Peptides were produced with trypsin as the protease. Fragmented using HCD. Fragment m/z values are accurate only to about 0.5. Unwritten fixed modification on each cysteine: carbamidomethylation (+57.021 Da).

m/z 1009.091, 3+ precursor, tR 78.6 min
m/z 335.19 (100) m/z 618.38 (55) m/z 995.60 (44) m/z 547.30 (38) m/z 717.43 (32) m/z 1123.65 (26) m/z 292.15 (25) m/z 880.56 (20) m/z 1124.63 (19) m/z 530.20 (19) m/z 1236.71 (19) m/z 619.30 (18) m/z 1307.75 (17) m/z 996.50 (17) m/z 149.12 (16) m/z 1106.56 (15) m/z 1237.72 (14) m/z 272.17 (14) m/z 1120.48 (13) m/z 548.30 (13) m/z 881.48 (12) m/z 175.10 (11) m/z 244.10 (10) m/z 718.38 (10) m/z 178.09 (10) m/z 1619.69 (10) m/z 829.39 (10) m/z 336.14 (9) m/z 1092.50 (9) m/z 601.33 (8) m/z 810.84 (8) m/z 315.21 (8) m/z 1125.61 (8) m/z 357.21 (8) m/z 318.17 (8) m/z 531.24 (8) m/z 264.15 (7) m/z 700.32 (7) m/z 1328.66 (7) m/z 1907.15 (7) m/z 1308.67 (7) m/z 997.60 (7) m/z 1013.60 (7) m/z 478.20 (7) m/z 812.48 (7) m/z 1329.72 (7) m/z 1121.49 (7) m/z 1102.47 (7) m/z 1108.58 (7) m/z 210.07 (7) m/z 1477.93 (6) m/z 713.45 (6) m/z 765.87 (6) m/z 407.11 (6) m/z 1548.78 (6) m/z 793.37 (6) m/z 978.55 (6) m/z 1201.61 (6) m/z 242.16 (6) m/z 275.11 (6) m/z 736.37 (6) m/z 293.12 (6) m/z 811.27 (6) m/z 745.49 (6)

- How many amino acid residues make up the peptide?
  The peptide has 26 residues.

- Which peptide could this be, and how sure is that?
  MCADEECSHPISMAVALQDYVAPDCR (99%)

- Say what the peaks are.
  175.10 (y1) | 264.15 (a2) | 292.15 (b2) | 318.17 (y2-NH3) | 335.19 (y2 or a3) | 478.20 (b4) | 547.30 (y4) | 548.30 (y4 isotope) | 601.33 (y5-NH3) | 618.38 (y5) | 619.30 (y5 isotope) | 717.43 (y6) | 718.38 (y6 isotope) | 736.37 (b6) | 765.87 (b13-H2O++) | 880.56 (y7) | 881.48 (y7 isotope) | 978.55 (y8-NH3) | 995.60 (y8) | 996.50 (y8 isotope) | 1092.50 (a9) | 1102.47 (b9-H2O) | 1106.56 (y9-NH3) | 1120.48 (b9) | 1121.49 (b9 isotope) | 1123.65 (y9) | 1124.63 (y9 isotope) | 1236.71 (y10) | 1237.72 (y10 isotope) | 1307.75 (y11) | 1308.67 (y11 isotope) | 1477.93 (y13) | 1548.78 (b13) | 1619.69 (b14)